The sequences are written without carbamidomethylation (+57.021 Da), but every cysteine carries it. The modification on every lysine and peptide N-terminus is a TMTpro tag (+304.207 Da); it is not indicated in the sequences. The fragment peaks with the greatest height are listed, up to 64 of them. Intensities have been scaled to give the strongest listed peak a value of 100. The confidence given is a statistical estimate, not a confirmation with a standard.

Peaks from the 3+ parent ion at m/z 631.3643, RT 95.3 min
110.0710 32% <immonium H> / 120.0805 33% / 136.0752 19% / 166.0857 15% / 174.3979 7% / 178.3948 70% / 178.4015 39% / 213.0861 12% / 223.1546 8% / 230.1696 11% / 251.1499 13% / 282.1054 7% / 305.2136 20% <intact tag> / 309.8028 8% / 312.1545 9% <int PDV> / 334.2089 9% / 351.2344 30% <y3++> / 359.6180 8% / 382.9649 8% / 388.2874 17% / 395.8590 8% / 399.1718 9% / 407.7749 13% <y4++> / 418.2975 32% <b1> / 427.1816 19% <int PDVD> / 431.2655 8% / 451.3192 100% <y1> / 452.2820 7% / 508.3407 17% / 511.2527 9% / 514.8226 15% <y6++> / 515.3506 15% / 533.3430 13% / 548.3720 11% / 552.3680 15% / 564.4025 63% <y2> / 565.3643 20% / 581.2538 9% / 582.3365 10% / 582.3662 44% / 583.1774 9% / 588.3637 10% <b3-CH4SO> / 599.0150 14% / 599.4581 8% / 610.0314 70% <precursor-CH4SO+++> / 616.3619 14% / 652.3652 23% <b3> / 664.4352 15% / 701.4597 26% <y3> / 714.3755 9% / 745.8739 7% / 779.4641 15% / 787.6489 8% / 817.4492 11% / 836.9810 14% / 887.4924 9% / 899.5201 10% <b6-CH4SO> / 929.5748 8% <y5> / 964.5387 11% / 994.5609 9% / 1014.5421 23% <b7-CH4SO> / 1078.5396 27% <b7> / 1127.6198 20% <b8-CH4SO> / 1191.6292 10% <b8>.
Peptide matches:
  ISM(ox)PDVDLHLK (0.99)
Modified residues: oxidation on M3
Calculated mass: 1891.0734 Da
Precursor error: -1.2 ppm
Explained intensity: 47%
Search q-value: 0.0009
Protein: Neuroblast differentiation-associated protein AHNAK (AHNAK, Q09666)
Observed mass: 1891.071 Da

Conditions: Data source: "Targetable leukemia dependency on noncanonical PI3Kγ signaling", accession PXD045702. The sample was prepared from Homo sapiens. Sample details: extract: phosphopeptide enrichment (Fe-NTA). Peptides were generated by digestion with trypsin. These are HCD spectra acquired on Orbitrap Fusion Lumos.